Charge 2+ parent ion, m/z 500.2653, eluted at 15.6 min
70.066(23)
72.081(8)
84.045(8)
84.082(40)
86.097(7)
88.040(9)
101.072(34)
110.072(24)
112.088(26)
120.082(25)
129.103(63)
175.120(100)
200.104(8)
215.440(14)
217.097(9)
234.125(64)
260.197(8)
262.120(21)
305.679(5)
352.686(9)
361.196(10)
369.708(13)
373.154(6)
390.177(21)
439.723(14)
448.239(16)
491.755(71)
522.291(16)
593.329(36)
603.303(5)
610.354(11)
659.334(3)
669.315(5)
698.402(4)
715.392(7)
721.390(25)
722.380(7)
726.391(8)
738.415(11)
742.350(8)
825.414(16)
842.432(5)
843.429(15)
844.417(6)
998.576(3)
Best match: NFQAAHRR
Probability: 95%
Molecular formula: C42H66N18O11 | Explained intensity: 66% | Bond coverage: 4 of 7 | Protein match: PC4 and SFRS1-interacting protein (Psip1, Q99JF8) | Taxon: Mus musculus | Order not fixed by the main ion series: N1-F2, A4-H6
Peak identities: y1+ 175.120; y5+ 610.354; y5++ 305.679; y6+ 738.415; y6++ 369.708; b2+ 262.120; b3+ 390.177; b6+ 669.315; b7+ 825.414; y4-NH3+ 522.291; y5-NH3+ 593.329; y6-NH3+ 721.390; y6-NH3++ 361.196; b3-NH3+ 373.154; a2+ 234.125; parent-NH3++ 491.755; int(QA) 200.104; immonium Q-NH3 84.045; immonium Q 101.072; immonium H 110.072; immonium R-NH3 112.088; immonium F 120.082

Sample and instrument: The sample comes from Mus musculus. Experimental condition: material: nuclear extract; extract: GFP-trap immunoprecipitate. Cleavage enzyme: trypsin. Instrument used: Q Exactive HF-X. Fragmentation used: HCD.